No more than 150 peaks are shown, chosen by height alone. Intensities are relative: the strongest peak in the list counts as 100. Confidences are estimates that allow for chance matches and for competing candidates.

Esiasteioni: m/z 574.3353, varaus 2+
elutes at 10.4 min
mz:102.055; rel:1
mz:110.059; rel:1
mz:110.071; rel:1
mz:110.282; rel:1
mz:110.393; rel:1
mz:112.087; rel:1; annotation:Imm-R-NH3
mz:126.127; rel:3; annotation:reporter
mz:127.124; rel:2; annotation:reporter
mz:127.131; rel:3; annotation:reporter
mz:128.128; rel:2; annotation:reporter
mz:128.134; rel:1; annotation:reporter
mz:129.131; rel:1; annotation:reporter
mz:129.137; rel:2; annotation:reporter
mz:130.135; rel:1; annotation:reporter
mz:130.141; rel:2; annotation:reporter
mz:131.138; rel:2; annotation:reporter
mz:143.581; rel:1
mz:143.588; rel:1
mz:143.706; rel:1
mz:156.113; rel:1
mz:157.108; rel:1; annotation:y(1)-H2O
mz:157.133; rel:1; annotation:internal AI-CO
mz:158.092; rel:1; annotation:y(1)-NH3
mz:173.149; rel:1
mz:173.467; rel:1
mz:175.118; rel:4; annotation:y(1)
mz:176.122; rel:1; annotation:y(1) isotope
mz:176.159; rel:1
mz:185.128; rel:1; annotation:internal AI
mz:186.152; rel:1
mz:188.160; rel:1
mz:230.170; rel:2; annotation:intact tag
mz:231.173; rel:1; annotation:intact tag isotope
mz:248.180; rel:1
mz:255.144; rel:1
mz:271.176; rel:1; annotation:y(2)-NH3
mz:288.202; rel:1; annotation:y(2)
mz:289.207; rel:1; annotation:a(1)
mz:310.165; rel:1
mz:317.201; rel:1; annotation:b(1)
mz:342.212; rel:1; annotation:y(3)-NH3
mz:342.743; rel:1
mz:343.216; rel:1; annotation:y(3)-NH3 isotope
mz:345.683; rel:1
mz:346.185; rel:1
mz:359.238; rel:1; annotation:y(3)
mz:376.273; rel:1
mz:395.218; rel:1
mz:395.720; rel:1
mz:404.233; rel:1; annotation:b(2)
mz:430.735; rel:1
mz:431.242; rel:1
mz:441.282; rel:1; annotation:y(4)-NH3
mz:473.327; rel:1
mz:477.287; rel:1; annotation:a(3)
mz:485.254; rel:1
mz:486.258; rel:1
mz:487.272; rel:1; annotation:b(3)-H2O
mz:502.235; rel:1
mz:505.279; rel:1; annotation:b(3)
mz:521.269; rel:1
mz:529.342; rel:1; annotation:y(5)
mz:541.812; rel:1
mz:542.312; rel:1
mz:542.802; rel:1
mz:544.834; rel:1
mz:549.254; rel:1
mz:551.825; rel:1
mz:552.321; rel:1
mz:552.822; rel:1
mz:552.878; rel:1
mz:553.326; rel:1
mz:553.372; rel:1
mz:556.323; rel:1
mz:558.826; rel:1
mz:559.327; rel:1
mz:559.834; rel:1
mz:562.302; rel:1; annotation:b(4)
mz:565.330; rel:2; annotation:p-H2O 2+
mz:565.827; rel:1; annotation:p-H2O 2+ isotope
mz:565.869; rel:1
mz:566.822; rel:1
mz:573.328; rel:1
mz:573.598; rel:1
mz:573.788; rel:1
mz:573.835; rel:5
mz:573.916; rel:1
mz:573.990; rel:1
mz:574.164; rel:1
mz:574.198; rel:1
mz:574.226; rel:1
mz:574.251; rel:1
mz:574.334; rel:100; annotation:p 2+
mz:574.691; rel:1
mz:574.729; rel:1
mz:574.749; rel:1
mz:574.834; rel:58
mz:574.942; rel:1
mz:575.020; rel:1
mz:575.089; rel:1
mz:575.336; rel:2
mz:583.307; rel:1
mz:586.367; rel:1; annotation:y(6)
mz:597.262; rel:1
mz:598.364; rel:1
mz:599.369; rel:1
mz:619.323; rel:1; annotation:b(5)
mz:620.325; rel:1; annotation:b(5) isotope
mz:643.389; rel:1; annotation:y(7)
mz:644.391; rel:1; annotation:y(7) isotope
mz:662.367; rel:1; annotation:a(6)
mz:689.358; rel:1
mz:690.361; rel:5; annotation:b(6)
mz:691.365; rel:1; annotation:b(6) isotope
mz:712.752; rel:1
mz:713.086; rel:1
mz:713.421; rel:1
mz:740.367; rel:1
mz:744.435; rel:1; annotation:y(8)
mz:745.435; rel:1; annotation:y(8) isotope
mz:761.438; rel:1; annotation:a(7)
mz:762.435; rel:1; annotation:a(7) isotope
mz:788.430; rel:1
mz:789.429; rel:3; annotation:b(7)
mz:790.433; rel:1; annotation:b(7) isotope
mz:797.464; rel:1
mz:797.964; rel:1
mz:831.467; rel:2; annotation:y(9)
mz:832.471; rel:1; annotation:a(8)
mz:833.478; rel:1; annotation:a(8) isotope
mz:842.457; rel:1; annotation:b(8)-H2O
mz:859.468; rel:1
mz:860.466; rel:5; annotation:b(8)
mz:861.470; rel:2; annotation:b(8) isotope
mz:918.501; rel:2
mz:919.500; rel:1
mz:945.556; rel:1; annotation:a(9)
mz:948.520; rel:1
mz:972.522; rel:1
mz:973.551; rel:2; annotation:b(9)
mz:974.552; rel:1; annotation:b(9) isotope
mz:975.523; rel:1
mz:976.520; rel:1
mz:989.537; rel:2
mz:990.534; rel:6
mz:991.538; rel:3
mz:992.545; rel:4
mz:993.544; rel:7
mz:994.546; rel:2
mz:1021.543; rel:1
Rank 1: [TMT6plex]-SSTGGAVAIR
Match probability: 99%
PTMs: a TMT 6/10/11-plex tag on the N-terminus
Chemical formula: C45[13C]4H87N14[15N]O16
Theoretical neutral mass: 1146.6560 Da
Bonds covered: 9 of 9
From protein: DNA replication licensing factor MCM5 (CTHT_0028550, G0S7R5)
Protein positions: 270-279
Protein's organism: Chaetomium thermophilum
Precursor neutral mass: 1146.656 Da

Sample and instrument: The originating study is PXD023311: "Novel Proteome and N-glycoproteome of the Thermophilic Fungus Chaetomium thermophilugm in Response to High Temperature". The biological material was derived from Thermochaetoides thermophila. Experimental condition: strain: CGMCC 3.17990; material: mycelium; medium: CCM medium; time: 3 days growth; temperature: 30, 50 and 55 °C mixed in one TMT set; fraction: 11. Digestion protease: trypsin. Acquisition details: instrument Q Exactive Plus, fragmentation HCD.